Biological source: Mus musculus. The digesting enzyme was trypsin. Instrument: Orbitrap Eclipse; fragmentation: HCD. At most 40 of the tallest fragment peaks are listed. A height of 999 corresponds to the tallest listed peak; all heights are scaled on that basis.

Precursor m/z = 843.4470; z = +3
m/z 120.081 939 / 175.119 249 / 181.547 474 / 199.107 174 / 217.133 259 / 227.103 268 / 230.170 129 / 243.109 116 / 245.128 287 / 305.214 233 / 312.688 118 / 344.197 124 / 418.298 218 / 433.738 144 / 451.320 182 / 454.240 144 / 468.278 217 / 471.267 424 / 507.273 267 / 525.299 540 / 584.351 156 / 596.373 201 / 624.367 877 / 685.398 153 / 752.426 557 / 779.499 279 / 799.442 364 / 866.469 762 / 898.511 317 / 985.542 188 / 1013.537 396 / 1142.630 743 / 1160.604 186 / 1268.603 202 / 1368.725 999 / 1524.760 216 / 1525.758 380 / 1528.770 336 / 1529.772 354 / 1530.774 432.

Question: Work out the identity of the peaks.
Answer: 120.081 is immonium F | 175.119 is y1 | 199.107 is int. PE-CO | 217.133 is int. FP-CO | 227.103 is int. PE | 243.109 is int. QN | 245.128 is int. FP | 305.214 is tag ion | 344.197 is int. PFV | 454.240 is y4-NH3 | 468.278 is b1 | 471.267 is y4 | 525.299 is b2 | 584.351 is y5 | 596.373 is a3 | 624.367 is b3 | 685.398 is y6 | 752.426 is b4 | 799.442 is y7 | 866.469 is b5 | 898.511 is y8 | 985.542 is a6 | 1013.537 is b6 | 1142.630 is y10 | 1160.604 is b7 | 1368.725 is y12

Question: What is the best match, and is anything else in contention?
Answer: (tmtpro)-YGVQNFFPEPFVNTLPQAR
Confidence: 0.99

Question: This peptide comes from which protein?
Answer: Eomesodermin homolog (Eomes, O54839), residues 491 to 509.

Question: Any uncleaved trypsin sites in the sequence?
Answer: Count: 0.